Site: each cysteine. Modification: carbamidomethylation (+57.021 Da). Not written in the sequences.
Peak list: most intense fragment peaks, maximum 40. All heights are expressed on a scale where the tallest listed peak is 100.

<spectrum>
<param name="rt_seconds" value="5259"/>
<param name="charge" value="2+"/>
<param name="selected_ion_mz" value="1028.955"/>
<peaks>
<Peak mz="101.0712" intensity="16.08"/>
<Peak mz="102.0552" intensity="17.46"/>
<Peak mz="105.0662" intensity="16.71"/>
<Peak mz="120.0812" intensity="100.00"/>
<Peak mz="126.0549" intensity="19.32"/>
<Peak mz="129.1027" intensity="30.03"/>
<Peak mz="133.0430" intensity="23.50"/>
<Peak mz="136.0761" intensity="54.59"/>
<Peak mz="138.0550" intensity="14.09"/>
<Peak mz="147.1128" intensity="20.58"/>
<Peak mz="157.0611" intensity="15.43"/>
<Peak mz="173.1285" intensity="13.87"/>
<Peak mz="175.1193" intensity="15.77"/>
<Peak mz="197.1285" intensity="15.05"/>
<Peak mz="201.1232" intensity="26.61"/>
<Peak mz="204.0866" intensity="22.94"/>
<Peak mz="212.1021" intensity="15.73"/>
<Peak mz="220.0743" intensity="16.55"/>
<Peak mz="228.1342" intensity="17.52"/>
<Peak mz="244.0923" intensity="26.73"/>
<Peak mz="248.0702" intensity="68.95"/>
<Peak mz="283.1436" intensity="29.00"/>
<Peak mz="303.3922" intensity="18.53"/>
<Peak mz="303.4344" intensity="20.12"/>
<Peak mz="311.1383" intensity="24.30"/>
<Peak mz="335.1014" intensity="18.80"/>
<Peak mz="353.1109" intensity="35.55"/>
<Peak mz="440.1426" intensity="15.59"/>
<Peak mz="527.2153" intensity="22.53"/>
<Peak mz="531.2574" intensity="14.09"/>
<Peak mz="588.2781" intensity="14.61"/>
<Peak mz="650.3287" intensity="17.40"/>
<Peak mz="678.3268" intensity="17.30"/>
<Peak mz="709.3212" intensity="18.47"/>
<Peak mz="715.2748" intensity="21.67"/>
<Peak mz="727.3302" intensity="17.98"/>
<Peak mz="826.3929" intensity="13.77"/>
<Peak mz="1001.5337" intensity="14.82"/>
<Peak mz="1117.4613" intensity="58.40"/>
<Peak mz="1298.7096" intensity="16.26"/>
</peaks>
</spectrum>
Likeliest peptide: FYTDSIVNPTGFAGFSCSS, probability 0.90
Elemental formula: C92H129N21O31S
Explained intensity: 62%
Bond coverage: 8 of 18
From protein: Pancreatic triacylglycerol lipase (Pnlip, Q6P8U6)
Protein positions: 286-304
Protein's organism: Mus musculus
Residues the ladder does not order: F1-Y2, T3-D4, S5-I6, P9-F12, A13-F15, C17-S19
Ion assignments:
- 353.11: y3
- 440.14: y4
- 715.27: y7
- 1117.46: y11
- 311.14: b2
- 527.22: b4
- 727.33: b6
- 826.39: b7
- 335.10: y3-18
- 709.32: b6-18
- 283.14: a2
- 173.13: int SI-28
- 201.12: int SI
- 212.10: int NP
- 220.07: int SC-28
- 248.07: int SC
- 531.26: int PTGFAG
- 120.08: F immonium
- 133.04: C(cam) immonium
- 136.08: Y immonium

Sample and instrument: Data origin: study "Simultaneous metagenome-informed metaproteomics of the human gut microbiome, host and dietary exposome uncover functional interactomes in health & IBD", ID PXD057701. Species listed for the study: Homo sapiens and Mus musculus. Enzyme used for proteolysis: trypsin. Method used for fragmentation: HCD.